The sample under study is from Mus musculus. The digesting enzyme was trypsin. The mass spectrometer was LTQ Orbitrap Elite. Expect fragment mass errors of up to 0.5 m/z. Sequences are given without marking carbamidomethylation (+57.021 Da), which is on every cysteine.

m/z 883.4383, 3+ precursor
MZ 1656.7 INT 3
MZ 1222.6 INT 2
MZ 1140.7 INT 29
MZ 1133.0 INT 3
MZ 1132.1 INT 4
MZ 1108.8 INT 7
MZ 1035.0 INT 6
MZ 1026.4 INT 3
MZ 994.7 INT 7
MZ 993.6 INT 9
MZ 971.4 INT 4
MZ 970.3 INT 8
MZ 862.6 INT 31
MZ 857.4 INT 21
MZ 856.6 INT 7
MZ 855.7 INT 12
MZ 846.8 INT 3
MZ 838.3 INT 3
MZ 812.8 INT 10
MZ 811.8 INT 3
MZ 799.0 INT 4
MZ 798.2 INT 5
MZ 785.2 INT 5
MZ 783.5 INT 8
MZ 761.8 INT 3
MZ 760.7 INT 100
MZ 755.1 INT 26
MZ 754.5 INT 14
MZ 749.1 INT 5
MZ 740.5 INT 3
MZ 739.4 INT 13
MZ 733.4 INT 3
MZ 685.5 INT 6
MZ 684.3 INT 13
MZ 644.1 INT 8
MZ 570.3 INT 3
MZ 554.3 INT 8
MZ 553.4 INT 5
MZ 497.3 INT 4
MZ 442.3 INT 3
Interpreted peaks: y8^2 at 497.3, y4 at 553.4, y9^2 at 554.3, b10^2 at 570.3, y5 at 684.3, b20-H2O^3 or b20-NH3^3 at 739.4, y20^3 or y13^2 at 755.1, y6 at 783.5, y14^2 at 811.8, y15^2 at 855.7, y17^2 at 970.3, y8 at 993.6, b9 at 1026.4, y18^2 at 1035.0, y10 at 1222.6
Top hit: CIIPN(-17.03)ETKSP(+15.99)GVMDNPLVMHQLR 65% or CIIPN(-17.03)ETKSPGVM(+15.99)DNPLVMHQLR 5%
The site of the modification is ambiguous.